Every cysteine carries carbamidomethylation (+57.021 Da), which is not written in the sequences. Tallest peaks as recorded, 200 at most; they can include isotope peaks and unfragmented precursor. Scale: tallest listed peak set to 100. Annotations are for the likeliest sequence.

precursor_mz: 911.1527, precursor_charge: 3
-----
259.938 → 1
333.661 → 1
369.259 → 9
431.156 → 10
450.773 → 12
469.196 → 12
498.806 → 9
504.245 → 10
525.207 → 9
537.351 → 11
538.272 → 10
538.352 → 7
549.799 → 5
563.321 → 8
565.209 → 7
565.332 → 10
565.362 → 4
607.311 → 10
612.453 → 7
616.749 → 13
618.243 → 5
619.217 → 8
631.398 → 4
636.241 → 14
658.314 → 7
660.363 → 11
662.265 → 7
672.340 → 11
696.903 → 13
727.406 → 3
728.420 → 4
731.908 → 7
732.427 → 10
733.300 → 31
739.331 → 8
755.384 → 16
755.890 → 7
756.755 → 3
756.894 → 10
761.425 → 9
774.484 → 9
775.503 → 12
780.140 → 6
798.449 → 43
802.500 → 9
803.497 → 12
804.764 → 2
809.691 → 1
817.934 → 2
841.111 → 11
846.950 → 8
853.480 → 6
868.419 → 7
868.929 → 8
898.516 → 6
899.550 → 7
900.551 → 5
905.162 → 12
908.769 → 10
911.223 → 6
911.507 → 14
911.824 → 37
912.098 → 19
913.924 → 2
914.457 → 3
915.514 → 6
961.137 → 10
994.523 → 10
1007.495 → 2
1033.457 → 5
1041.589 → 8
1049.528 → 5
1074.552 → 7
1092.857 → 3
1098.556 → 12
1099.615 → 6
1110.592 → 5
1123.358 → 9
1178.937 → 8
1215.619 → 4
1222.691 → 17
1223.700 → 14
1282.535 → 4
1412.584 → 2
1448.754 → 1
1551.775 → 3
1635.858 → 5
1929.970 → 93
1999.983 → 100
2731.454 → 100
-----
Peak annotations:
  2731.454 p
  1929.970 y23
  798.449 y10
  1222.691 b12
  755.384 y19++
  1223.700 b12 iso1
  905.162 p-H2O+++
  537.351 b5
  607.311 y15++
  994.523 b22-NH3++
  369.259 b3
  802.500 b8
  498.806 b10++
  1041.589 y13
  538.352 b5 iso1
  899.550 b9
  868.419 y21++
  755.890 y19++ iso1
  1049.528 y25++
  900.551 b9 iso1
  549.799 y14++
  727.406 y9
Best hit: IVRPAPPAPPPEPAAGN[+0.9840]GGSVAAAAAAAGPK
Confidence: likely, 75%
Other candidates: anything else (unlikely, 25%)
Measured neutral mass: 2730.436 Da

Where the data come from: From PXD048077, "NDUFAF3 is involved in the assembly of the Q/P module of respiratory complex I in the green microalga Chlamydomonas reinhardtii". The sample was obtained from Chlamydomonas reinhardtii. Digestion: trypsin. Spectra from Q Exactive.